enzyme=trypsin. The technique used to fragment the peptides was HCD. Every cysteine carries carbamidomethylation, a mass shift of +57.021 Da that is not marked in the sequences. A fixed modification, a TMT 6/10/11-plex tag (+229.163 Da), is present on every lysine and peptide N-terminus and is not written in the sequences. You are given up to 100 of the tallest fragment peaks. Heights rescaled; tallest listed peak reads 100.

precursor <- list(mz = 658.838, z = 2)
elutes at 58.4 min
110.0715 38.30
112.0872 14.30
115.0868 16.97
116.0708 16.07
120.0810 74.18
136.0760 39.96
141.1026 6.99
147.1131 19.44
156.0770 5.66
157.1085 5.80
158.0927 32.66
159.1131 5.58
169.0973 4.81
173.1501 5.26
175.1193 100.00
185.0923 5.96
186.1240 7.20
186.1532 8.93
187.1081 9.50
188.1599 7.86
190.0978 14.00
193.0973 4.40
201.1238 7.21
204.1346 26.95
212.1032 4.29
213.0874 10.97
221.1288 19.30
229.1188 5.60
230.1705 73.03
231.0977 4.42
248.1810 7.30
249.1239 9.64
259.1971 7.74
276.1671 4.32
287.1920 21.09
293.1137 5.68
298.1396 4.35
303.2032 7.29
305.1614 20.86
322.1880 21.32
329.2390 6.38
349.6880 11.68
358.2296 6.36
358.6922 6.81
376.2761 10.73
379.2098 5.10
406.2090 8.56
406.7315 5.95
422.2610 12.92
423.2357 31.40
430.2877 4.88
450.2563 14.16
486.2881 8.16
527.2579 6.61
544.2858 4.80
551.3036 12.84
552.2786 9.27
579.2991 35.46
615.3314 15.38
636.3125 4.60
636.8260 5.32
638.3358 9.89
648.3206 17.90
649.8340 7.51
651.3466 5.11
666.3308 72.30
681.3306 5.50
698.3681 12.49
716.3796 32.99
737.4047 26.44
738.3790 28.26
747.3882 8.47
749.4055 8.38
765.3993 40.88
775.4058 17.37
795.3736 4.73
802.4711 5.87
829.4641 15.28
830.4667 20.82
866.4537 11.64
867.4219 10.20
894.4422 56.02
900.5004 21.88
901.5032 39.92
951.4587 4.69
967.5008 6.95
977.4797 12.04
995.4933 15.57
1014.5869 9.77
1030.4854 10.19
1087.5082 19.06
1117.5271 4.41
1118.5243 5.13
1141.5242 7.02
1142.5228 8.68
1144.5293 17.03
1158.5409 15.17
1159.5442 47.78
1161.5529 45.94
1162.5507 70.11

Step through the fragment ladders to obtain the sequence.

The precursor sits at m/z 658.838 with charge 2+, so the neutral mass is 1315.661 Da.

y series, reading in from the C-terminus, initial value water plus a proton (19.018):
y1 175.1193: +156.1015 = R
y2 322.1880: +147.0687 = F
y3 423.2357: +101.0477 = T
y4 552.2786: +129.0429 = E
y5 651.3466: +99.0680 = V
y6 738.3790: +87.0324 = S
y7 867.4219: +129.0429 = E
y8 1030.4854: +163.0635 = Y
Interval from the last y ion to the full peptide (MH+): 286.18 = G with the terminal +229.16

For the b series, read from the N-terminus and start from a proton (1.007):
b1 287.1920: +286.1847 = G with the terminal +229.16
b2 450.2563: +163.0643 = Y
b3 579.2991: +129.0428 = E
b4 666.3308: +87.0317 = S
b5 765.3993: +99.0685 = V
b6 894.4422: +129.0429 = E
b7 995.4933: +101.0511 = T
Between the last b ion and the whole peptide (MH+ - H2O): 303.16 = tentatively F + R, order unknown

The spectrum matches GYESVETFR, whose calculated mass is 1315.661 Da.

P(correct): 99%
Peak assignments: 112.0872 is Imm-R-NH3, 120.0810 is Imm-F, 136.0760 is Imm-Y, 157.1085 is y1-H2O, 158.0927 is y1-NH3, 159.1131 is int. SV-CO, 169.0973 is int. SV-H2O, 175.1193 is y1, 187.1081 is int. SV, 201.1238 is int. VE-CO, 213.0874 is int. ET-H2O, 221.1288 is int. TF-CO, 229.1188 is int. VE, 230.1705 is cleaved tag, 231.0977 is int. ET, 249.1239 is int. TF, 259.1971 is a1, 287.1920 is b1, 293.1137 is int. YE, 305.1614 is y2-NH3, 322.1880 is y2, 406.2090 is y3-NH3, 422.2610 is a2, 423.2357 is y3, 450.2563 is b2, 551.3036 is a3, 552.2786 is y4, 579.2991 is b3, 638.3358 is a4, 648.3206 is b4-H2O, 649.8340 is p-H2O 2+, 651.3466 is y5, 666.3308 is b4, 737.4047 is a5, 738.3790 is y6, 747.3882 is b5-H2O, 765.3993 is b5, 867.4219 is y7, 894.4422 is b6, 967.5008 is a7, 977.4797 is b7-H2O, 995.4933 is b7, 1030.4854 is y8